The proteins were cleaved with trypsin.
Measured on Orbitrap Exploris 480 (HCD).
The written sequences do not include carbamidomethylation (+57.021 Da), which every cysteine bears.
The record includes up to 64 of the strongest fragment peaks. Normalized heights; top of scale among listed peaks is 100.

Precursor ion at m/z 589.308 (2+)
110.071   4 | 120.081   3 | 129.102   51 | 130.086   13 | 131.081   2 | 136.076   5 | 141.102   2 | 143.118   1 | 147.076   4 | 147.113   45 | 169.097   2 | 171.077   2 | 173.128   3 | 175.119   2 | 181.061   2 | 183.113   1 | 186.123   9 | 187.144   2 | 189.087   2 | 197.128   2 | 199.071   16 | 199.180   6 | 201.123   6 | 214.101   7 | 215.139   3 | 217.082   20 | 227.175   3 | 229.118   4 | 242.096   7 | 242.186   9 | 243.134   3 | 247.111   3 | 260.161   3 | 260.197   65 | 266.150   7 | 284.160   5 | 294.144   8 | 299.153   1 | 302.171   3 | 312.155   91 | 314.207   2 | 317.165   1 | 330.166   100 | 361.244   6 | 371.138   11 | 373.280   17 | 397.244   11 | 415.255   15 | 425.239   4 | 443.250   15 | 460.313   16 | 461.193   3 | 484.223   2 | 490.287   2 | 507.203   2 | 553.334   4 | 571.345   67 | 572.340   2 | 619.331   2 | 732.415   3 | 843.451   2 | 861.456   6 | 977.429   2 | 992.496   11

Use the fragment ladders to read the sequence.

The precursor ion at m/z 589.308 carries charge 2+, so its neutral mass is 1176.601 Da.

Stepping through the y ions from the C-terminus, beginning from water plus a proton (19.018):
y1 147.113: +128.095 = K
y2 260.197: +113.084 = L/I
y3 361.244: +101.047 = T
y4 490.287: +129.043 = E
y5 619.331: +129.044 = E
y6 732.415: +113.084 = L/I
y7 861.456: +129.041 = E
y8 992.496: +131.040 = M
Between the last y ion and the whole peptide (MH+): 185.11 = a gap that could be G + K

b-ion ladder, read starting at the N-terminus, from a single proton (1.007):
b2 186.123: +185.116 = a gap that could be G + K
b3 317.165: +131.042 = M

Partial sequence: <185.116>MELEETLK. I and L are not distinguished.

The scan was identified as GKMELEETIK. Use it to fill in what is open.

185.116 Da is GK, whose residues add up to 185.116.
Calculated mass 1176.606 Da; observed 1176.601 Da.

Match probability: 0.99
Identified fragments: 147.113 is y1, 260.197 is y2, 361.244 is y3, 490.287 is y4, 619.331 is y5, 732.415 is y6, 861.456 is y7, 992.496 is y8, 186.123 is b2, 317.165 is b3, 129.102 is y1-H2O, 130.086 is y1-NH3, 242.186 is y2-H2O, 843.451 is y7-H2O, 169.097 is b2-NH3, 299.153 is b3-H2O